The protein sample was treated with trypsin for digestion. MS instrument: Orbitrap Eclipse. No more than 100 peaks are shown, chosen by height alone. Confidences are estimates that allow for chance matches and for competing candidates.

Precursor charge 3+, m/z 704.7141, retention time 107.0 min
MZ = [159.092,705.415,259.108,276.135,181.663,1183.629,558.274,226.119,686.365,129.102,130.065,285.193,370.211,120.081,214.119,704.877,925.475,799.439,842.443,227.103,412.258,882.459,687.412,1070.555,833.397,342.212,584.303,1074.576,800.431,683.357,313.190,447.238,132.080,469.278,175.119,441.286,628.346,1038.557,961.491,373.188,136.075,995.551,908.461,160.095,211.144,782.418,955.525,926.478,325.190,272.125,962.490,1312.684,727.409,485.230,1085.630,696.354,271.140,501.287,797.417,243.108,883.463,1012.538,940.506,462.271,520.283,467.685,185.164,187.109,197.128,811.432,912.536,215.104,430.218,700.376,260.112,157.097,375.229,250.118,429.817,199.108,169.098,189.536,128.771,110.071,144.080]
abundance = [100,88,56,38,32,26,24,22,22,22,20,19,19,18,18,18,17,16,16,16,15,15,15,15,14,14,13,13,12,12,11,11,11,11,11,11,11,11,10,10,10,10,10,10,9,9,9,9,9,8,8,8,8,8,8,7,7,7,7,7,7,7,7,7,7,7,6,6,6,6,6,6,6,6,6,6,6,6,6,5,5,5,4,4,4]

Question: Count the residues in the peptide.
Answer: Residues: 20.

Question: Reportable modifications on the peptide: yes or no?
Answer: No modification to report.

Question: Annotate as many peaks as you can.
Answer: 276.135 (y2) | 833.397 (y7) | 961.491 (y8) | 1074.576 (y9) | 157.097 (b2) | 214.119 (b3) | 313.190 (b4) | 370.211 (b5) | 469.278 (b6) | 584.303 (b7) | 797.417 (b9) | 925.475 (b10) | 1038.557 (b11) | 129.102 (a2) | 285.193 (a4) | 342.212 (a5) | 441.286 (a6) | 271.140 (int GGVG) | 272.125 (int GVD) | 373.188 (int PQF) | 120.081 (F immonium) | 159.092 (W immonium) | 160.095 (W immonium iso1) | 926.478 (b10 iso1) | 962.490 (y8 iso1)

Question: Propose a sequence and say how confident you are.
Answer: VGGVGVDVNQILKPQFGQWA (confidence 0.99)

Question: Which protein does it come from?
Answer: Putative peptidoglycan hydrolase Rv2525c (Rv2525c, I6XEI5), residues 221 to 240.